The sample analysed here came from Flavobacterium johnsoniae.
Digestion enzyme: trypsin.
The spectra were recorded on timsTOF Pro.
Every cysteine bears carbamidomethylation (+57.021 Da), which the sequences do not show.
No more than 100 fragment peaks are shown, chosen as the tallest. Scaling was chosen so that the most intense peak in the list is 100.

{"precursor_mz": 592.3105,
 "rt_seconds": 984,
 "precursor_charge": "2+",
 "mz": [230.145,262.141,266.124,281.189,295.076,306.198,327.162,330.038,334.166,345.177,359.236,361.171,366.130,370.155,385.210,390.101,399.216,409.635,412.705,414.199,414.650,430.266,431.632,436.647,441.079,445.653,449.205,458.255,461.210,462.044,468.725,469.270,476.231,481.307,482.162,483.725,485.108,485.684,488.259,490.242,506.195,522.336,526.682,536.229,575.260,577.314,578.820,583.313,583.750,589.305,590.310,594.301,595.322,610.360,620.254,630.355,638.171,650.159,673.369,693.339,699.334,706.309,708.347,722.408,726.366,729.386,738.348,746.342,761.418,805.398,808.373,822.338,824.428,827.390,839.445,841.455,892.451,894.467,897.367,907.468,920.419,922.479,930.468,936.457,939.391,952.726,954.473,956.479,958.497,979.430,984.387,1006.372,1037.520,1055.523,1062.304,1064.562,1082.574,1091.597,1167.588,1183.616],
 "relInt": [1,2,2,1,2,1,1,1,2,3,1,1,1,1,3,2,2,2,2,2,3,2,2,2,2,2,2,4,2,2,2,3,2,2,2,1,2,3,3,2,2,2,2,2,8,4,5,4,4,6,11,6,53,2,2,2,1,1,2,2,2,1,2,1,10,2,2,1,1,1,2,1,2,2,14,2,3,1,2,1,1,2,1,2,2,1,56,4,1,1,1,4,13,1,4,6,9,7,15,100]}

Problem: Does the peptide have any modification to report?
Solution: The answer is no.

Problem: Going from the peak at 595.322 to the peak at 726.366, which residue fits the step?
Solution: The two peaks differ by 131.044; this matches methionine (M), residue mass 131.040.

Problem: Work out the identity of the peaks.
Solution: 262.141: y2; 595.322: y5; 726.366: y6; 839.445: y7; 954.473: y8; 1082.574: y9; 345.177: b3; 458.255: b4; 589.305: b5; 922.479: b8; 1037.520: b9; 577.314: y5-H2O; 708.347: y6-H2O; 936.457: y8-H2O; 1064.562: y9-H2O; 327.162: b3-H2O; 805.398: b7-H2O; 430.266: a4; 583.313: parent-H2O++; 1183.616: parent; 488.259: int(KDIM)

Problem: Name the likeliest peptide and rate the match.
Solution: TKDIMPHVDK (confidence 0.99)